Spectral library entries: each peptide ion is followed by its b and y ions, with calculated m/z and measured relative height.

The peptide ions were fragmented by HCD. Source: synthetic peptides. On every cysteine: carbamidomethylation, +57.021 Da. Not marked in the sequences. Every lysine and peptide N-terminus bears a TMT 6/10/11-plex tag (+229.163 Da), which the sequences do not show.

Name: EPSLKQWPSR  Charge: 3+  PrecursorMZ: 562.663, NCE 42
175.119 519 y1+
262.151 40 y2+
359.213 999 b1+
456.266 50 b2+
507.323 470 b5++
543.298 210 b3+
545.283 160 y4+
571.353 509 b6++
572.345 70 y7++
615.861 60 y8++
656.382 130 b4+
664.392 799 b7++
673.342 60 y5+
1030.599 30 y6+
1143.684 40 y7+
1230.716 20 y8+
1327.777 50 b7+

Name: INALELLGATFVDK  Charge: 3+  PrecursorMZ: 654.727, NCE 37
343.254 30 b1+
376.276 420 y1+
457.297 30 b2+
491.303 509 y2+
528.334 190 b3+
590.371 519 y3+
641.418 200 b4+
737.440 280 y4+
770.461 999 b5+
838.487 170 y5+
883.545 639 b6+
909.524 40 y6+
966.546 160 y7+
996.629 120 b7+
1053.651 90 b8+
1079.630 10 y8+
1124.688 30 b9+

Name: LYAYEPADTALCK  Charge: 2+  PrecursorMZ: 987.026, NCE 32
343.254 579 b1+
376.276 420 y1+
506.318 490 b2+
536.306 340 y2+
552.800 30 y8++
577.355 579 b3+
649.390 200 y3+
720.428 120 y4+
740.418 410 b4+
821.475 420 y5+
869.461 939 b5+
936.502 120 y6+
966.513 50 b6+
1007.539 60 y7+
1037.551 40 b7+
1104.592 999 y8+
1152.578 230 b8+
1233.635 200 y9+
1253.625 50 b9+
1324.662 80 b10+
1396.698 230 y10+
1437.746 50 b11+
1467.735 180 y11+
1597.777 20 b12+
1630.798 130 y12+

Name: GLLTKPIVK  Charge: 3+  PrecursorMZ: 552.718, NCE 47
287.192 659 b1+
376.276 809 y1+
400.276 879 b2+
475.344 589 y2+
486.336 310 b5++
513.360 629 b3+
521.873 40 y5++
534.863 30 b6++
572.397 100 y6++
588.428 140 y3+
591.405 120 b7++
614.407 390 b4+
628.939 50 y7++
640.939 40 b8++
685.481 999 y4+

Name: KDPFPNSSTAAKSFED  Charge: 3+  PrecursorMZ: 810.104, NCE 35
294.218 30 b1++
351.731 999 b2++
400.258 50 b3++
473.792 270 b4++
522.318 30 b5++
579.340 110 b6++
587.428 40 b1+
622.856 50 b7++
666.372 40 b8++
702.455 160 b2+
716.895 50 b9++
741.867 40 y12++
752.414 60 b10++
787.933 30 b11++
799.508 20 b3+
854.446 60 y5+
925.483 80 y6+
946.576 90 b4+
996.520 60 y7+
1097.568 60 y8+
1184.600 40 y9+
1271.632 50 y10+
1385.675 30 y11+
1482.727 60 y12+
1726.849 20 y14+

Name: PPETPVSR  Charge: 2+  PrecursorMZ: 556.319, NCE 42
175.119 999 y1+
262.151 130 y2+
327.223 90 b1+
393.211 50 y7++
458.272 340 y4+
553.318 519 b3+
559.320 709 y5+
654.366 929 b4+
688.362 70 y6+
751.419 30 b5+
785.415 709 y7+
850.487 190 b6+

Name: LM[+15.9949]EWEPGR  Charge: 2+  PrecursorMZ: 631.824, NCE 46
175.119 639 y1+
232.140 40 y2+
329.193 999 y3+
343.254 290 b1+
458.236 40 y4+
490.290 30 b2+
619.332 50 b3+
644.315 160 y5+
773.358 50 y6+

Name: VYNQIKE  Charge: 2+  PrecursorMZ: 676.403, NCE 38
329.239 999 b1+
492.302 350 b2+
505.318 629 y2+
602.876 619 b6++
606.345 320 b3+
618.402 380 y3+
734.403 559 b4+
746.461 190 y4+
847.488 360 b5+
860.504 400 y5+
1023.567 699 y6+